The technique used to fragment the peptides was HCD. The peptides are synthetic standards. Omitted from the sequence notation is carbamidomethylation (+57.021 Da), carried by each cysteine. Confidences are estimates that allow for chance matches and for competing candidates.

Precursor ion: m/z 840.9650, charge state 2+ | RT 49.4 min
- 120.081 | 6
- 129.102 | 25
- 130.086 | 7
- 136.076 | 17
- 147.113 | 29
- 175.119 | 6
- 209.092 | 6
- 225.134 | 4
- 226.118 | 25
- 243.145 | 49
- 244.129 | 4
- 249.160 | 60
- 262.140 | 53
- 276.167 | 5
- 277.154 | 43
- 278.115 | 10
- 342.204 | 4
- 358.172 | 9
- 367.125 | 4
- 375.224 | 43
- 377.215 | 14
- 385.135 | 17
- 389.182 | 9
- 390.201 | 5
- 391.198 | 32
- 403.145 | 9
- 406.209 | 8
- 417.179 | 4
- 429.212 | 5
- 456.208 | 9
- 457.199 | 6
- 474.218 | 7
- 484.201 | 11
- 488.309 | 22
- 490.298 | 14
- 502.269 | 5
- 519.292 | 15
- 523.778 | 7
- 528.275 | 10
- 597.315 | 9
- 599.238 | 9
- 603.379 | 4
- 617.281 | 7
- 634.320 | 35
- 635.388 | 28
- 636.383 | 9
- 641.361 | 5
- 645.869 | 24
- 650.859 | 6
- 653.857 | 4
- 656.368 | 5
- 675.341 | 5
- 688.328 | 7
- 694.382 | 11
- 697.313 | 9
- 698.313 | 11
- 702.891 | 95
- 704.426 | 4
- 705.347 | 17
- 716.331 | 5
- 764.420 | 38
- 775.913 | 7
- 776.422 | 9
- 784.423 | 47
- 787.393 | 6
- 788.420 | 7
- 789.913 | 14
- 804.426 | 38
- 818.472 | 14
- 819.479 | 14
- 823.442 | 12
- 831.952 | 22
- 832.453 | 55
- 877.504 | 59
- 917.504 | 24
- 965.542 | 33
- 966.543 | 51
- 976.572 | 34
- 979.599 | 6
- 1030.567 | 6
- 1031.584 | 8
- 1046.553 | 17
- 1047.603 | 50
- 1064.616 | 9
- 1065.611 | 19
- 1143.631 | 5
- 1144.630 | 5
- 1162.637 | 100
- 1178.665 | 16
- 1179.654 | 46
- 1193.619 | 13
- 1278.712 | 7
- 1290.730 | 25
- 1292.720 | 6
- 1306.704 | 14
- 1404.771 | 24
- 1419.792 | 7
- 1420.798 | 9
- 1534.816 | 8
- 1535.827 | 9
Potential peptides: {"LYNKDAVIEFLLDK": "99%"}
Molecular formula: C79H125N17O23
Calculated monoisotopic mass: 1679.9134 Da
Intensity explained: 69%
Residues the ladder does not order: none
Peak annotations:
120.081,imm F
129.102,y1-18
130.086,y1-17
136.076,imm Y
147.113,y1
243.145,internal NK
244.129,y2-18
249.160,a2
262.140,y2
277.154,b2
278.115,internal YN
342.204,internal VIE
358.172,internal NKD
375.224,y3
390.201,internal IEF
391.198,b3
406.209,internal YNK
429.212,internal NKDA
488.309,y4
502.269,b4-17
519.292,b4
523.778,b9(2+)
597.315,b10(2+)
634.320,b5
645.869,y11(2+)
653.857,b11(2+)
688.328,b6-17
694.382,y12-17(2+)
702.891,y12(2+)
764.420,y6
775.913,y13-17(2+)
784.423,y13(2+)
787.393,b7-17
804.426,b7
831.952,precursor-18(2+)
832.453,precursor-17(2+)
877.504,y7
917.504,b8
976.572,y8
1046.553,b9
1047.603,y9
1144.630,y10-18
1162.637,y10
1193.619,b10
1278.712,a11
1290.730,y11
1306.704,b11
1404.771,y12
1419.792,b12
1420.798,b12 13C
1534.816,b13
1535.827,b13 13C